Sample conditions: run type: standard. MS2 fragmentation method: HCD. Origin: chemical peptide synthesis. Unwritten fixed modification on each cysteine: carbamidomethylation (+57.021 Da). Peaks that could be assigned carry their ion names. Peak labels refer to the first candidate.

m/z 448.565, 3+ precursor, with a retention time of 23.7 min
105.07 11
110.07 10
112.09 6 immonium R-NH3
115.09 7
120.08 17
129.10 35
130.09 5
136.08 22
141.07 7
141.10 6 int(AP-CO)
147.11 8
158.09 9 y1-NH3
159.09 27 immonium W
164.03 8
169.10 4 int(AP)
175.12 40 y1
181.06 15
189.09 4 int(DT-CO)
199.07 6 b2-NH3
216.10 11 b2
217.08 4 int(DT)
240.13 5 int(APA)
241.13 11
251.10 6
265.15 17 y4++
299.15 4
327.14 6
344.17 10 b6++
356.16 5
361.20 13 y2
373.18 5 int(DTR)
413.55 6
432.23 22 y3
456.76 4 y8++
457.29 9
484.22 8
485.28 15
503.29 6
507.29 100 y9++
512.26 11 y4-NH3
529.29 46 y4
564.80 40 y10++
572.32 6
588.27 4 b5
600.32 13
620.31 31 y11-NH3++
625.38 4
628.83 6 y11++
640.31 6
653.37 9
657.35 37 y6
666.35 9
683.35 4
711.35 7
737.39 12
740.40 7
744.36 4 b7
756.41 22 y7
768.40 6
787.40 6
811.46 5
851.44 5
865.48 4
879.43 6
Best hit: SQDTRVGAPAWR
Posterior probability: 0.99
Alternatives: none in contention
Elemental formula: C57H90N20O18; Backbone bonds with an ion: 11 of 11; Residues the ladder does not order: none